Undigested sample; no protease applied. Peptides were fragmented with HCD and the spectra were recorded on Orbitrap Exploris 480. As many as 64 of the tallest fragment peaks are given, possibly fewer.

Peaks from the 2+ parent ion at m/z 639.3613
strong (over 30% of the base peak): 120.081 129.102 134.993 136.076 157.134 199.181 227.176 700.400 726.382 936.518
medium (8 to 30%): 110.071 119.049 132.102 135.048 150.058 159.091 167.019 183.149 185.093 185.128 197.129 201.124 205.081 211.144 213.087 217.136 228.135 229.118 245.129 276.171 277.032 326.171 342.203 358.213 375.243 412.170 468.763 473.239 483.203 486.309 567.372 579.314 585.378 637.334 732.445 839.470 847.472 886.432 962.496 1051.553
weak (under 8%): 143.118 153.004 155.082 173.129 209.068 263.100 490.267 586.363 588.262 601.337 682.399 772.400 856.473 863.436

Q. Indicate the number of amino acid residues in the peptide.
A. Number of residues: 11.

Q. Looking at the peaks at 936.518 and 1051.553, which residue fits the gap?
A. Delta = 115.035; match: aspartate (D) (residue mass 115.027).

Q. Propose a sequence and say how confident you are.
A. ILDPIFKVFDA
Conf.: very high, 99%
Other contenders: none in contention

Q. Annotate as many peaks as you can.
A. 120.081 -> immonium F, 199.181 -> a2, 205.081 -> y2, 227.176 -> b2, 326.171 -> LDP internal, 342.203 -> b3, 358.213 -> PIF internal, 468.763 -> y8^2, 473.239 -> DPIF internal, 486.309 -> PIFK internal, 490.267 -> KVFD internal, 579.314 -> y5, 585.378 -> PIFKV internal, 726.382 -> y6, 732.445 -> PIFKVF internal, 839.470 -> y7, 936.518 -> y8, 1051.553 -> y9

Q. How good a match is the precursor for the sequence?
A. We calculate m/z 639.3606, so the error is +1.0 ppm.

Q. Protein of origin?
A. Elongation factor 2 (EEF2, P13639, Homo sapiens), residues 293 to 303.